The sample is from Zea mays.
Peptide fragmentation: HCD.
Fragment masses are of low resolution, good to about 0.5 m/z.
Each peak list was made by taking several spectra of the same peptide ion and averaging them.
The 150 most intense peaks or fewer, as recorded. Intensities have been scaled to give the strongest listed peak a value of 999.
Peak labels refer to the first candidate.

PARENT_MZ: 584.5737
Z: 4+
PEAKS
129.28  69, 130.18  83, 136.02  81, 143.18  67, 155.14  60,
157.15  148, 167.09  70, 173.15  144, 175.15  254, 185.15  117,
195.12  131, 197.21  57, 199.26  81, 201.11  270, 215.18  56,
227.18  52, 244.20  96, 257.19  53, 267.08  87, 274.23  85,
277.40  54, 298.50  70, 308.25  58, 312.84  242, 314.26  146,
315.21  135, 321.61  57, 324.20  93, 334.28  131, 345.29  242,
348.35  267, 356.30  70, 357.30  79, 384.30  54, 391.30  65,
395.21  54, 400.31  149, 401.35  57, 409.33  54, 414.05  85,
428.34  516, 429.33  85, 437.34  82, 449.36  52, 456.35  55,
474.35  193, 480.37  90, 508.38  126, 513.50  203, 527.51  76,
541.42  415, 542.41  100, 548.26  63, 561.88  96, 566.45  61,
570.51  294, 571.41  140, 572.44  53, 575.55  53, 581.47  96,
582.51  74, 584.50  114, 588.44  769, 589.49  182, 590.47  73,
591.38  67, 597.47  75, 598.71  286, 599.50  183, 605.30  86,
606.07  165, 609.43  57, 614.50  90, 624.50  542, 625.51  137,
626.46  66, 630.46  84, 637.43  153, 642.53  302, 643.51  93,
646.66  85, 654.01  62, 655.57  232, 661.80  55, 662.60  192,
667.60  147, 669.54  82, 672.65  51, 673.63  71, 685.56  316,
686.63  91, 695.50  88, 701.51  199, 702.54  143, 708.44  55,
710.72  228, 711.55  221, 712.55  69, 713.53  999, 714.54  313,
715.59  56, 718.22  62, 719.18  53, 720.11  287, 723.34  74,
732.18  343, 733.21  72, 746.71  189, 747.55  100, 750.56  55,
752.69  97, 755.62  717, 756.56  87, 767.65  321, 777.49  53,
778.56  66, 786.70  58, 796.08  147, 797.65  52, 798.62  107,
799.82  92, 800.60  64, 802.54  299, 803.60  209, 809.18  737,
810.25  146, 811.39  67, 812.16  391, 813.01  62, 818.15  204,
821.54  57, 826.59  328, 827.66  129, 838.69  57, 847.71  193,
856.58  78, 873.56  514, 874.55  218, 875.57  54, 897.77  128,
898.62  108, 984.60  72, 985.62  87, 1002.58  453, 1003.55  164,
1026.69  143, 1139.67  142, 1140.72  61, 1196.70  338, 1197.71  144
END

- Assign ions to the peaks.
  y1 at 175.15; y2 at 274.23; y3 at 345.29; y4 at 474.35; y5 at 588.44; y6 at 701.51; y7 at 802.54; y8 at 873.56; y9 at 1002.58; y10 at 1139.67; y11 at 1196.70; y12++ at 655.57; y13++ at 720.11; y14++ at 755.62; y15++ at 812.16; y16++ at 847.71; b4 at 428.34; b5 at 541.42; b6 at 642.53; b7 at 713.53; b7++ at 357.30; b8 at 826.59; b8++ at 414.05; b9++ at 449.36; b10 at 1026.69; b13++ at 667.60; b14++ at 732.18; b15++ at 767.65; b16++ at 818.15; y1-H2O at 157.15; y2-NH3 at 257.19; y4-H2O at 456.35; y9-H2O at 984.60; y9-NH3 at 985.62; b2-NH3 at 197.21; b6-H2O at 624.50; b7-H2O at 695.50; b16-H2O++ at 809.18; a1 at 129.28; a6 at 614.50; a7 at 685.56; a8 at 798.62; y8++ or y12+++ at 437.34; b11++ or y10++ at 570.51; b4 13C at 429.33; b5 13C at 542.41; y5 13C at 589.49; b6-H2O 13C at 625.51; b6 13C at 643.51; b7 13C at 714.54; b8 13C at 827.66; y9 13C at 1003.55; y10 13C at 1140.72; y11 13C at 1197.71

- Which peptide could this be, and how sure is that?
  RGTLLTALAELGHEATINEAVR
ID confidence: near certain

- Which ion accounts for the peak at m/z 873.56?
  m/z 873.56 is due to y8, that is, the last 8 residues (ATINEAVR), charge 1+.

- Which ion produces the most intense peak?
  m/z: 713.53 | Ion: b7 | Description: the first 7 residues (RGTLLTA), charge 1+

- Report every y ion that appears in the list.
  y1, y2, y3, y4, y5, y6, y7, y8, y9, y10, y11, y12, y13, y14, y15 and y16.